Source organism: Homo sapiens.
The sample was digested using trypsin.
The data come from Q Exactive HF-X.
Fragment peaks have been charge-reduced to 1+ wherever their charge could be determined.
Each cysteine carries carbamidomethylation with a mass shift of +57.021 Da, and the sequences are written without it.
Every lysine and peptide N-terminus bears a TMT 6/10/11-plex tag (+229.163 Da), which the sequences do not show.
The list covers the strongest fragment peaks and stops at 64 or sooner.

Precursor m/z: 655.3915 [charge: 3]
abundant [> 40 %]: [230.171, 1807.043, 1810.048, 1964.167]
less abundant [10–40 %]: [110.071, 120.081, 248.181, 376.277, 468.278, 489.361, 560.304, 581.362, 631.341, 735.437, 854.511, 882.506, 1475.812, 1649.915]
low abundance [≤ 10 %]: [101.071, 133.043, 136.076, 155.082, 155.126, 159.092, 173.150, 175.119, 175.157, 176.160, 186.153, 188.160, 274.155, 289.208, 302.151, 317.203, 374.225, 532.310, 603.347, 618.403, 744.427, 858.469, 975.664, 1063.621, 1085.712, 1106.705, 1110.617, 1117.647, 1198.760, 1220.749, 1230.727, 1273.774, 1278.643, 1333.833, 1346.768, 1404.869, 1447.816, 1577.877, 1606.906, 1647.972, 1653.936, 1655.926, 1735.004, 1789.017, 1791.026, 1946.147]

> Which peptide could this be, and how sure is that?
SGWALNMKELK, firm, 99%

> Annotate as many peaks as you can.
mz,ion
376.28,y1
489.36,y2
618.40,y3
975.66,y4
1106.71,y5
1220.75,y6
1333.83,y7
1404.87,y8
1647.97,y10
317.20,b1
374.23,b2
560.30,b3
631.34,b4
744.43,b5
858.47,b6
1346.77,b8
1475.81,b9
289.21,a1
532.31,a3
603.35,a4
1447.82,a9
1964.17,precursor
159.09,imm. W
230.17,whole tag